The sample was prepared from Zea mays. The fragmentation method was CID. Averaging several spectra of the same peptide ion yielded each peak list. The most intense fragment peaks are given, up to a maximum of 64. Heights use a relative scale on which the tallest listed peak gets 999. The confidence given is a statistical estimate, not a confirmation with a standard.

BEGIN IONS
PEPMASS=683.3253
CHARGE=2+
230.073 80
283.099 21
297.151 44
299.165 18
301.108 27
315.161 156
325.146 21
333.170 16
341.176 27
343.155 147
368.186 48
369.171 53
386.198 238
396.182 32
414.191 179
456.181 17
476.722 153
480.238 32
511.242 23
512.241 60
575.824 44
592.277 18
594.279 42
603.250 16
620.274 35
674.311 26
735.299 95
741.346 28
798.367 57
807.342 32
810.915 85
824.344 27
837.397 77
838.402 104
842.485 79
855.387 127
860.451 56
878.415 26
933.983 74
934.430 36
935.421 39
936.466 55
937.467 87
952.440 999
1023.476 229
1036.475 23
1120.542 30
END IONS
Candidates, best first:
1. N[Deamidated]GGLAPGGFNFDAK	99%
Molecular formula: C61H88N16O20
Calculated mass: 1364.6361 Da
Cleavages seen: 9 of 13
Order not fixed by the main ion series: N1-G3, D12-K14
Assigned peaks: 230.073 b3; 299.165 internal-GGLA; 315.161 y3-H2O; 325.146 b4-H2O; 333.170 y3; 343.155 b4; 386.198 a5; 396.182 b5-H2O; 414.191 b5; 476.722 y9^2; 480.238 y4; 511.242 b6; 512.241 y10^2; 594.279 y5; 620.274 internal-PGGFNF; 674.311 precursor-H2O^2; 741.346 y6; 798.367 y7; 855.387 y8; 934.430 y9-H2O; 935.421 y9-NH3; 952.440 y9; 1023.476 y10